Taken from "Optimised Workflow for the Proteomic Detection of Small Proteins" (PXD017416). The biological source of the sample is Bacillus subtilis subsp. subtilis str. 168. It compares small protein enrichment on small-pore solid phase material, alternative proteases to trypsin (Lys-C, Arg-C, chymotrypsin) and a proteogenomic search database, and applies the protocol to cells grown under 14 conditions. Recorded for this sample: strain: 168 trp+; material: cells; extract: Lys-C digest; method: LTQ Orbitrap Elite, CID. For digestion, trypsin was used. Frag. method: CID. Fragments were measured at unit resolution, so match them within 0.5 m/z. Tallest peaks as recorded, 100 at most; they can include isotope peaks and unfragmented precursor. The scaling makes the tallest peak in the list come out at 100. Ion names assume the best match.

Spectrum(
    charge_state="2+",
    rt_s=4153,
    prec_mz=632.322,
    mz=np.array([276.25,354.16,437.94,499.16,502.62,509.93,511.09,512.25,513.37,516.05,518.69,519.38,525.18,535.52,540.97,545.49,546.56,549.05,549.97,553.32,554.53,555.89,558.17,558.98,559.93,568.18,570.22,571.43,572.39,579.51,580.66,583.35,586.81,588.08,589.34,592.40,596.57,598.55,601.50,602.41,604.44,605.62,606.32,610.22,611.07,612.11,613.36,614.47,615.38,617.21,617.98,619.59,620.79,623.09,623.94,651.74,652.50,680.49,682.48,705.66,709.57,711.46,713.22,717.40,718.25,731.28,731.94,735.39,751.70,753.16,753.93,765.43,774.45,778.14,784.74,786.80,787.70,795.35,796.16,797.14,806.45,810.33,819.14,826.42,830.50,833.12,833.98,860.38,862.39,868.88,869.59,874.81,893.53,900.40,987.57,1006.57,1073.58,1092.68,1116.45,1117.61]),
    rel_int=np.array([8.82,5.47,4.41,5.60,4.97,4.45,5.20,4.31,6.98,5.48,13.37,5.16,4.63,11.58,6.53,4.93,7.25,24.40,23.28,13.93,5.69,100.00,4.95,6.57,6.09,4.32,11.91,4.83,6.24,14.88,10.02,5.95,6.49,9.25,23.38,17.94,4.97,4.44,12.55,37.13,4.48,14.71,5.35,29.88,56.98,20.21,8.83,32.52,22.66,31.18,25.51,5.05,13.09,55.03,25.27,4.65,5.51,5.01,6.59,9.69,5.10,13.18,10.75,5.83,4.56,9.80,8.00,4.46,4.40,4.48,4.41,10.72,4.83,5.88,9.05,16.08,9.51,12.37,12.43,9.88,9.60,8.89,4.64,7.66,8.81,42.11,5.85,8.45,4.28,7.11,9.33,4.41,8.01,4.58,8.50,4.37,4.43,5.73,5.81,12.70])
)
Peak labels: b3-NH3 354.16, b4 499.16, y5 553.32, p-H2O(2+) 623.09, y6 652.50, b6 711.46, y7 765.43, b7 826.42, y8 893.53, y10 1092.68, b10 1117.61
Possible sequences:
- [+43.0058]-QAQQLVDAGYK (confidence 40%)
- anything else (confidence 60%)
Measured neutral mass: 1262.629 Da